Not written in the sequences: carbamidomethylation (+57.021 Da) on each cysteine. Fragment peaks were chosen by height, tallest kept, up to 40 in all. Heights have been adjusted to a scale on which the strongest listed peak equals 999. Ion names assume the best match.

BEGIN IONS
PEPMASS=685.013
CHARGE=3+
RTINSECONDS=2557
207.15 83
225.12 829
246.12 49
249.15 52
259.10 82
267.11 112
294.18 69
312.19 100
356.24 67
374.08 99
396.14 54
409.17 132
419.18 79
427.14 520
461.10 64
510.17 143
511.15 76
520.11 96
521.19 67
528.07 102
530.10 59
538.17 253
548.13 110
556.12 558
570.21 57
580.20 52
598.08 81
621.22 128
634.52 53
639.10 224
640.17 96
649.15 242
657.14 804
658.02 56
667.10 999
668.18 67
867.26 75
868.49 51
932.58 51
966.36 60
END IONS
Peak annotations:
639.10 → b6
867.26 → b8
966.36 → b9
259.10 → y2-NH3
621.22 → b6-H2O
640.17 → b6 isotope
Top candidate: DADHSIEVVVGPEAITGSTR
Conf.: probable
PTMs: none
Formula: C86H141N25O33
Calculated monoisotopic mass: 2052.0124 Da
Share of listed intensity explained: 10%
Source protein: N-acetylmuramic acid 6-phosphate etherase (murQ, Q45582)
Residues: 179-198
Order taken from the database: D1-I6, E7-V8, V10-R20

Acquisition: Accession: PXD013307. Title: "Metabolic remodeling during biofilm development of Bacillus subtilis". Origin (species): Bacillus subtilis subsp. subtilis NCIB 3610 = ATCC 6051 = DSM 10. Conditions of this sample: strain: NCIB 3610; material: pellicle biofilm cells; time: 32 h. Digestion: trypsin. The technique used to fragment the peptides was HCD. Fragment masses are of low resolution, good to about 0.5 m/z.